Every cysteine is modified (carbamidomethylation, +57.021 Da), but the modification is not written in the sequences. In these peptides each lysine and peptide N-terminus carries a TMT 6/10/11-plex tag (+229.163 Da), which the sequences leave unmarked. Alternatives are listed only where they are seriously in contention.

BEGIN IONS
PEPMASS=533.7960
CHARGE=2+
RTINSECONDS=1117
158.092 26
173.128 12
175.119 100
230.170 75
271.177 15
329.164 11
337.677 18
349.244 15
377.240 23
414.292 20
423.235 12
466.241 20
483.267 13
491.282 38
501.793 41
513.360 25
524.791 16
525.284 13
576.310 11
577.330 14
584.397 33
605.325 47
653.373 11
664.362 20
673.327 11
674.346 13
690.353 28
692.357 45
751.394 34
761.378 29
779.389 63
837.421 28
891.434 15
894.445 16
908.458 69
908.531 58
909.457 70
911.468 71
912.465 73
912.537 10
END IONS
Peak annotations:
m/z 175.119: y1
m/z 230.170: tag ion
m/z 779.389: b5
m/z 605.325: b3
m/z 692.357: b4
m/z 491.282: b2
m/z 751.394: a5
m/z 761.378: b5-H2O
m/z 690.353: y6
m/z 158.092: y1-NH3
m/z 377.240: b1
m/z 664.362: a4
m/z 524.791: parent-H2O++
m/z 271.177: y2-NH3
m/z 349.244: a1
m/z 577.330: a3
m/z 525.284: parent-NH3++
m/z 674.346: b4-H2O
m/z 673.327: y6-NH3
m/z 576.310: y5
Peptide candidates:
1. FNNSSLR (99%)
PTMs: only the fixed ones
Calculated monoisotopic mass: 1065.5770 Da
Error: +0.4 ppm
Explained intensity: 50%
Cleavages seen: 6 of 6
Protein: Protein Hook homolog 3 (Hook3, A0A8I5ZWS4)
Protein positions: 576-582
Order not shown by the fragments: none

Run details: Taxonomy: Rattus norvegicus. Sample conditions: material: whole brain. The peptides result from digestion with trypsin. The mass spectrometer used was Orbitrap Fusion, with HCD as the fragmentation method.